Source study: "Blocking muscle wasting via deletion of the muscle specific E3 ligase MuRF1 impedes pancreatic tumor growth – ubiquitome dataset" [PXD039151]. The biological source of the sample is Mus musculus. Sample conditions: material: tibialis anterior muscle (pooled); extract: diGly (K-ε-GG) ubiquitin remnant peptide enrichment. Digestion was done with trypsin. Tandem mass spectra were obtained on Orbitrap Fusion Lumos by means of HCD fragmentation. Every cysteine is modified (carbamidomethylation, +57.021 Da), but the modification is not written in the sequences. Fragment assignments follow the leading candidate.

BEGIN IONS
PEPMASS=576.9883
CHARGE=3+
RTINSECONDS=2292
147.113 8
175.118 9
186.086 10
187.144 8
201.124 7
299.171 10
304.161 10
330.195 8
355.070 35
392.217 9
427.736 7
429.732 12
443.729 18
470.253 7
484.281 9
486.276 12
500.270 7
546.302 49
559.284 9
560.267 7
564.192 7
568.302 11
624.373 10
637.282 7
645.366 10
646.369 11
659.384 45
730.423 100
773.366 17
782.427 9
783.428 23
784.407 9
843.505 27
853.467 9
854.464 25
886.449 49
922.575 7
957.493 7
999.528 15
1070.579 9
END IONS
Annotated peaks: 730.42 y5, 546.30 y3, 886.45 b7, 659.38 y4, 843.51 y6, 443.73 b7++, 773.37 b6, 999.53 b8, 304.16 y2, 1070.58 b9, 175.12 y1, 330.20 y4++, 500.27 b8++
Match: KKEEEELIALK[GG]ER (very high, 99%)
Molecular formula: C74H129N21O26; Intensity explained: 55%; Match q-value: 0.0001; Source protein: Troponin T, fast skeletal muscle (Tnnt3, Q9QZ47); Position in protein: 97-109; Species: Mus musculus; Residues the ladder does not order: K1-E6
Probable second peptide in the scan: NALAHALQSAR (2+, m/z 576.32): 186.09 b2, 299.17 b3, 645.37 y6, 782.43 y7, 853.47 y8